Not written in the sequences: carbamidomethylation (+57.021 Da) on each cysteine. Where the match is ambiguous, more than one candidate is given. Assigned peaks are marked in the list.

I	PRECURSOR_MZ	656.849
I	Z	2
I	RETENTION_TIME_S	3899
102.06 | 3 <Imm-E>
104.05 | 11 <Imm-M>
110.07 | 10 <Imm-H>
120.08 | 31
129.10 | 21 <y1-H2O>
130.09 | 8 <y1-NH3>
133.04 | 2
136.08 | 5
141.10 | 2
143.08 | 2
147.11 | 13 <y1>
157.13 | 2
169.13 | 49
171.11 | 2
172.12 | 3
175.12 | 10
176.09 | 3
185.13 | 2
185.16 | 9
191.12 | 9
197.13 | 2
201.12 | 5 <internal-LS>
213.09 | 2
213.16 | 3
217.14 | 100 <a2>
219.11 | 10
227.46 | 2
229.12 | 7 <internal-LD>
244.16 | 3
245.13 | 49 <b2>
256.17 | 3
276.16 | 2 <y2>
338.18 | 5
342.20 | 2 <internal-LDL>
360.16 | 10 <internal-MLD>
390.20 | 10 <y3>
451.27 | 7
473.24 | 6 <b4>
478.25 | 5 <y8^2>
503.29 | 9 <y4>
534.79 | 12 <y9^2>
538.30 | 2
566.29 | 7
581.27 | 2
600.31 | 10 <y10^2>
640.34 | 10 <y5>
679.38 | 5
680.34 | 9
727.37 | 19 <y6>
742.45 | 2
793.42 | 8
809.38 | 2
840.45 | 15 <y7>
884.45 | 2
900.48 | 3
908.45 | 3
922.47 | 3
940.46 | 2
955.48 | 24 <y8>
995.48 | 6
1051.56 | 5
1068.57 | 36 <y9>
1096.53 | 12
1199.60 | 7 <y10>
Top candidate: IMLDLSHLNEK
Estimated probability: 99%
Theoretical neutral mass: 1311.6857 Da | Backbone bonds with an ion: 10 of 10 | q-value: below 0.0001 | Source protein: Dipeptidase AC, Metallo peptidase, MEROPS family M19 (Pden_1304, A1B1L5) | Species: Paracoccus denitrificans | Precursor neutral mass: 1311.683 Da | Order not fixed by the main ion series: none
Probably co-isolated: FATSDLNDLYR [z=2] - 175.12: y1 | 219.11: b2 | 338.18: y2 | 451.27: y3 | 566.29: y4 | 680.34: y5 | 793.42: y6 | 908.45: y7 | 995.48: y8 | 1096.53: y9

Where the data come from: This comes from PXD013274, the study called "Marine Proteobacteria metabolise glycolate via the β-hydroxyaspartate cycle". The biological source of the sample is Paracoccus denitrificans PD1222. Recorded for this sample: strain: PD1222; material: cells; time: mid-exponential phase; extract: SDS lysate, tryptic peptides (SP3). The peptides result from digestion with trypsin. Instrument: Q Exactive.